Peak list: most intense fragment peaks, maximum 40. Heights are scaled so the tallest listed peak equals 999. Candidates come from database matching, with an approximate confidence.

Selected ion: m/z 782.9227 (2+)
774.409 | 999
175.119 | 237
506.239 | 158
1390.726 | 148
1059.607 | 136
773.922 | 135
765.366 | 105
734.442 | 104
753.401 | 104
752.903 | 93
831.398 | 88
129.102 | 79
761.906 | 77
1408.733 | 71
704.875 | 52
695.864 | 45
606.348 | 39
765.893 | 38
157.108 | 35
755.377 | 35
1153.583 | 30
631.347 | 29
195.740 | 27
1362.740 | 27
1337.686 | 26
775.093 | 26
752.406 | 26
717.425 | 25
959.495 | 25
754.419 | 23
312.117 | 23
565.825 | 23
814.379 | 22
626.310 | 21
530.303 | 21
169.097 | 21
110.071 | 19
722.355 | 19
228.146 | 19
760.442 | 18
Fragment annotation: 110.071 is immonium H, 157.108 is y1-H2O, 175.119 is y1, 228.146 is b2, 506.239 is y4, 530.303 is b10++, 565.825 is b11++, 606.348 is b6, 631.347 is b12++, 695.864 is b13++, 704.875 is y13++, 717.425 is b7-NH3, 734.442 is b7, 773.922 is precursor-H2O++, 774.409 is precursor-NH3++, 814.379 is y7-NH3, 831.398 is y7, 959.495 is y8, 1059.607 is b10, 1153.583 is y10, 1337.686 is y12, 1390.726 is b13, 1408.733 is y13
Leading candidate: RALAGHKPVEAMER (near certain, 99%)
Modifications: none | Chemical formula: C66H113N23O19S | Precursor mass error: +0.3 ppm | Bonds covered: 9 of 13 | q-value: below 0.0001 | Protein's organism: Akkermansia muciniphila | Neutral mass: 1563.831 Da | Order taken from the database: L3-A4, G5-H6, P8-E10

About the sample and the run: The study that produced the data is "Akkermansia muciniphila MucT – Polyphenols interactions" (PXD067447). Sample species: Akkermansia muciniphila ATCC BAA-835. Proteins were subjected to digestion with trypsin. Spectra from Orbitrap Exploris 480, fragmentation method HCD.